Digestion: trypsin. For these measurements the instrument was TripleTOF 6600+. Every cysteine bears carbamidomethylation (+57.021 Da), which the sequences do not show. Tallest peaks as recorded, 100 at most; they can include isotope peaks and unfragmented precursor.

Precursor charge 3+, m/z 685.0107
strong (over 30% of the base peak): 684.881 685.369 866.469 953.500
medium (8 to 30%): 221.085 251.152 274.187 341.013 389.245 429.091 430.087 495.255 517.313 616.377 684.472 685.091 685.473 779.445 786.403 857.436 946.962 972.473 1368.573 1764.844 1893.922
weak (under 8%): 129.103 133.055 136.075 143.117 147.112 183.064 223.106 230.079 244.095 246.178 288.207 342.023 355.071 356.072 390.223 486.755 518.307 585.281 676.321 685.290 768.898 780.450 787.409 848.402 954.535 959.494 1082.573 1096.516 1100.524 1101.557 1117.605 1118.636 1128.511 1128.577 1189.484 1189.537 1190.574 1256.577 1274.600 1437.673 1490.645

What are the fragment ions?
y2 at 288.207 | y3 at 389.245 | y4 at 517.313 | y5 at 616.377 | y6 at 779.445 | y6²⁺ at 390.223 | y7 at 866.469 | y8 at 953.500 | b2 at 230.079 | b7 at 786.403 | b8 at 857.436 | b9 at 972.473 | b10 at 1100.524 | b12 at 1274.600 | b13 at 1437.673 | b11-H2O²⁺ at 585.281 | b12-H2O at 1256.577 | int DQ at 244.095 | Imm-Y at 136.075 | y6 13C at 780.450 | b7 13C at 787.409

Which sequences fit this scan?
NDEKLSVADQSSYVQTLR
Reliability: confident

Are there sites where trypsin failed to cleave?
1; cleavage was missed after K4.

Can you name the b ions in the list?
b2, b7, b8, b9, b10, b12 and b13.

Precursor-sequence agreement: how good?
The mass error is -1.0 ppm, as the calculated m/z is 685.0114.